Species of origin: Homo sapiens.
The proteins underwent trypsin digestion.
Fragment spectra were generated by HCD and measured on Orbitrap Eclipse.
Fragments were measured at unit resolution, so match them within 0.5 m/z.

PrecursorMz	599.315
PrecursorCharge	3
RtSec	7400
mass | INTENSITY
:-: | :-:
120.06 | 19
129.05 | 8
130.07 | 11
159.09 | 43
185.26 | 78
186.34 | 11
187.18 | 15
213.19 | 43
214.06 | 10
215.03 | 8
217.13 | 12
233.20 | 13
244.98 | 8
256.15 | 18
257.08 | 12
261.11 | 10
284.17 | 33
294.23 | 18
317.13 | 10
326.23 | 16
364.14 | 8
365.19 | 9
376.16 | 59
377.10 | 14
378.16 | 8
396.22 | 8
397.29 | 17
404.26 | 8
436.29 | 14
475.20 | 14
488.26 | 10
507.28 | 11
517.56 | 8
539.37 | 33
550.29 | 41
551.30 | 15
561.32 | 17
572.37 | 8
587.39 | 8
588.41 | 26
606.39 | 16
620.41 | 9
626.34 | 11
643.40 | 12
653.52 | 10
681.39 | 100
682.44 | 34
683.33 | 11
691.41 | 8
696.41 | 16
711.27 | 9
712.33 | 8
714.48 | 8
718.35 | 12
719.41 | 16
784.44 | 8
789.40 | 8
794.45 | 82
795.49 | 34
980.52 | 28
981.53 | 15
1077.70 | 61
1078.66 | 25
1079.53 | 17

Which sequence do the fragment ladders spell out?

The precursor m/z of 599.315 at charge 3+ translates to a neutral mass of 1794.923 Da.

The y ladder begins at 19.018 (water plus a proton) and is read from the C-terminus:
y2 294.23: +275.21 = a mass that would fit C(+57.02) + D, or F + K/Q, or K/Q + M(+15.99)
y3 365.19: +70.96 = A
y4 436.29: +71.10 = A
y5 550.29: +114.00 = N
y6 681.39: +131.10 = M
y7 794.45: +113.06 = L/I
y8 980.52: +186.07 = W
y9 1077.70: +97.18 = P
Delta (MH+ - last y): 718.23 = a gap that this step does not resolve

We read the b series from the N-terminus, starting from a proton (1.007):
b2 213.19: +212.18 = a mass that would fit D + P, or L/I + V
b3 326.23: +113.04 = L/I
b5 588.41: +262.18 = a mass that would fit D + F, or D + M(+15.99), or M + M, or V + Y
b6 719.41: +131.00 = M

The steps fix (212.18 Da)L(262.18 Da)MPWLMNAA(275.21 Da), where a mass stands for residues that they leave open. Leu and Ile weigh the same, so both are written L.

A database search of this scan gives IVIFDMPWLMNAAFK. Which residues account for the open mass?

212.18 Da is IV, whose residues add up to 212.152.
262.18 Da is FD, whose residues add up to 262.095.
275.21 Da is FK, whose residues add up to 275.163.
Peptide mass: 1794.920 Da (calculated).

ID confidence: high, 99%
Marked peaks: 120.06 [imm. F], 130.07 [y1-NH3], 159.09 [imm. W], 185.26 [a2], 213.19 [b2], 294.23 [y2], 326.23 [b3], 365.19 [y3], 436.29 [y4], 539.37 [y9++], 550.29 [y5], 551.30 [y5 13C], 588.41 [b5], 653.52 [y11-H2O++], 681.39 [y6], 682.44 [y6 13C], 691.41 [a6], 719.41 [b6], 794.45 [y7], 795.49 [y7 13C], 980.52 [y8], 981.53 [y8 13C], 1077.70 [y9], 1078.66 [y9 13C]